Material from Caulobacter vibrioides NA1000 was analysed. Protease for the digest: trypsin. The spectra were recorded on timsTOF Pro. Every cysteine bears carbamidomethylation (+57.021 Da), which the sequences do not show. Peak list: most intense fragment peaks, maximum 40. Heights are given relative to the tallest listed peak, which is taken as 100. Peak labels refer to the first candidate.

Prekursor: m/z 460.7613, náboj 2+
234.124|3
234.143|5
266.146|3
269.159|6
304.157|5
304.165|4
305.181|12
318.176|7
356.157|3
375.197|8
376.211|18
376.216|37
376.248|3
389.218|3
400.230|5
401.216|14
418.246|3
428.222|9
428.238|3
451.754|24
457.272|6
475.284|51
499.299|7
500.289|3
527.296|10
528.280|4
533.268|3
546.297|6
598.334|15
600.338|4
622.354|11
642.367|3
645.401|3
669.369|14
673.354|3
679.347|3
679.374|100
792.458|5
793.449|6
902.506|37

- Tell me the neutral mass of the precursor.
  919.508 Da = 2 × (m/z − 1.00728).

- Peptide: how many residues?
  A total of 9 residues.

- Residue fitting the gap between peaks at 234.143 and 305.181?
  For a gap of 71.038, the match is alanine (A), with residue mass 71.037.

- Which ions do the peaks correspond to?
  234.143 is y2 | 304.165 is internal GFV | 305.181 is y3 | 376.216 is y4 | 389.218 is internal FVAA | 428.222 is b4-H2O | 451.754 is precursor-H2O(2+) | 457.272 is y5-H2O | 475.284 is y5 | 527.296 is b5-H2O | 528.280 is b5-NH3 | 598.334 is b6-H2O | 622.354 is y6 | 669.369 is b7-H2O | 679.374 is y7 | 792.458 is y8

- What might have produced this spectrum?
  {"QLGFVAASK": "99%"}

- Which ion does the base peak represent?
  m/z 679.374: y7, the last 7 residues (GFVAASK), charge 1+.

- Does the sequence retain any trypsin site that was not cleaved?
  Missed cleavages: none.

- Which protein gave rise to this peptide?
  4-hydroxyphenylpyruvate dioxygenase (CCNA_02616, A0A0H3CB33), residues 34 to 42.